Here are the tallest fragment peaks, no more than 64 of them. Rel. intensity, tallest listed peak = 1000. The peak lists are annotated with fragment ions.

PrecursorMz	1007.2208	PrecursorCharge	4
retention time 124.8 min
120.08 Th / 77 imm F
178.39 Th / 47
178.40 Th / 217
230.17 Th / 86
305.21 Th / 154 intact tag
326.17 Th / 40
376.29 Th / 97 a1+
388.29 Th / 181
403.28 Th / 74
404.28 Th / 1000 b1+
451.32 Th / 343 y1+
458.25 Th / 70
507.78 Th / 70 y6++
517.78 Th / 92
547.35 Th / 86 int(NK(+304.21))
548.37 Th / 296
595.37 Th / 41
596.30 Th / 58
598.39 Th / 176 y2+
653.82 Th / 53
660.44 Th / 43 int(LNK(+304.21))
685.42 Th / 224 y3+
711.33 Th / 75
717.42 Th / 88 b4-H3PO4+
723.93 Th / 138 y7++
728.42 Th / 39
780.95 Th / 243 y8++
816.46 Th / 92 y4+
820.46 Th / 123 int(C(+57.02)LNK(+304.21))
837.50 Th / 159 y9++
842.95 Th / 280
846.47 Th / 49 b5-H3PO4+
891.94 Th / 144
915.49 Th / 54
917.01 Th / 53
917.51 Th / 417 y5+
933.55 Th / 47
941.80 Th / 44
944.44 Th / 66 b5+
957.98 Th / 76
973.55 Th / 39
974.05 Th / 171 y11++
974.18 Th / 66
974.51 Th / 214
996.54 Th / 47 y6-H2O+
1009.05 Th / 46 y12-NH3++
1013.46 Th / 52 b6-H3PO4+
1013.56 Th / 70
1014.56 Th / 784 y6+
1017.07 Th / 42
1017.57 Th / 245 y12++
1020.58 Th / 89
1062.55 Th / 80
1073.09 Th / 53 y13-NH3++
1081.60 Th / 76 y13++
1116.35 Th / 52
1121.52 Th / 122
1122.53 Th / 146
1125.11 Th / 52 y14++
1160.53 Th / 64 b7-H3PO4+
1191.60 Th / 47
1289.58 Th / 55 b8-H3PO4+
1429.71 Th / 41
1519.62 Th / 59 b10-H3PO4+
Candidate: (+304.21)-VPS(+79.97)FES(+79.97)FEDDC(+57.02)SQSLC(+57.02)LNK(+304.21)PTMSFK(+304.21) (near certain)
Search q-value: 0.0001
Protein: Protein C-ets-2 (ETS2, P15036)
Measured neutral mass: 4024.854 Da
Stretches of unproven order: P2-E5, S6-C11, L15-C16

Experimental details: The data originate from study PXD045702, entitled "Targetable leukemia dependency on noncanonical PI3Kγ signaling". Sample organism: Homo sapiens. Conditions of this sample: extract: phosphopeptide enrichment (Fe-NTA). The protease used was trypsin. Spectra from Orbitrap Fusion Lumos, fragmentation method HCD.